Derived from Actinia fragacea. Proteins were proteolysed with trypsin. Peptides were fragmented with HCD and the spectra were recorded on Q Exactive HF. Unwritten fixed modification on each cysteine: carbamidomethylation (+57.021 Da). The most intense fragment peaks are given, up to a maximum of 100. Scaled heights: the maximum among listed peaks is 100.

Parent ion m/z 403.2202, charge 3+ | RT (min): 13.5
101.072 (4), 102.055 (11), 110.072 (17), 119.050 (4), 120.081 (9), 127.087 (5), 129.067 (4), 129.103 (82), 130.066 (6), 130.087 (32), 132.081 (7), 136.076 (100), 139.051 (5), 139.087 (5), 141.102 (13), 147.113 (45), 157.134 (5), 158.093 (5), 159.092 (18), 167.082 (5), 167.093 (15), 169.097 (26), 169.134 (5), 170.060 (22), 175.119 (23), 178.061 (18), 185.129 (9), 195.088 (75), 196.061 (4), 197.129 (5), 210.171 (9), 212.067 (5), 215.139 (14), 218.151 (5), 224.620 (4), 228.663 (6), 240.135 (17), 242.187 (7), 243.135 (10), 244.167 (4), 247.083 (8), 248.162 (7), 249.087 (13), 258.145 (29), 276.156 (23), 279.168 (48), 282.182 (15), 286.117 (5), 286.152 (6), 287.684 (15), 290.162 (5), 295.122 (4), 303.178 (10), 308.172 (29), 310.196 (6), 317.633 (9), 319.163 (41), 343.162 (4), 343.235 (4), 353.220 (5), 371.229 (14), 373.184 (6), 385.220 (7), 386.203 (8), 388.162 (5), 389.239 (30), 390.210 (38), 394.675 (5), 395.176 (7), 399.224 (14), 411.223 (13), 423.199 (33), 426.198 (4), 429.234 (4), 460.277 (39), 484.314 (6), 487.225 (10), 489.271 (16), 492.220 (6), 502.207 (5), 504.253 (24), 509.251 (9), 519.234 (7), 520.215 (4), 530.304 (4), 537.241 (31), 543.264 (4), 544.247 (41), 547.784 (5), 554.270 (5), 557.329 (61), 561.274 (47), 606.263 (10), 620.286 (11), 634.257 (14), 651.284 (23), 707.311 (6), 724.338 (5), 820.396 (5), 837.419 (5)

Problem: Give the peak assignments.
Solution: 101.072 imm(Q), 102.055 imm(E), 136.076 imm(Y), 158.093 y1-NH3+, 175.119 y1+, 242.187 b2+, 286.152 y2-NH3+, 303.178 y2+, 343.235 a3+, 353.220 b3-H2O+, 371.229 b3+, 373.184 y3-NH3+, 390.210 y3+, 484.314 b4+, 487.225 y4-NH3+, 504.253 y4+, 543.264 y5-H2O+, 544.247 y5-NH3+, 547.784 y9++, 561.274 y5+, 707.311 y6-NH3+, 724.338 y6+, 820.396 y7-NH3+, 837.419 y7+

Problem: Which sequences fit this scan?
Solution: {"LKELYGNSQR": "very strong"}
Another precursor seems to contribute: GHLDNNPALEK (3+, m/z 403.21): 147.113 y1+, 195.088 b2+, 276.156 y2+, 308.172 b3+, 389.239 y3+, 423.199 b4+, 460.277 y4+, 537.241 b5+, 557.329 y5+, 651.284 b6+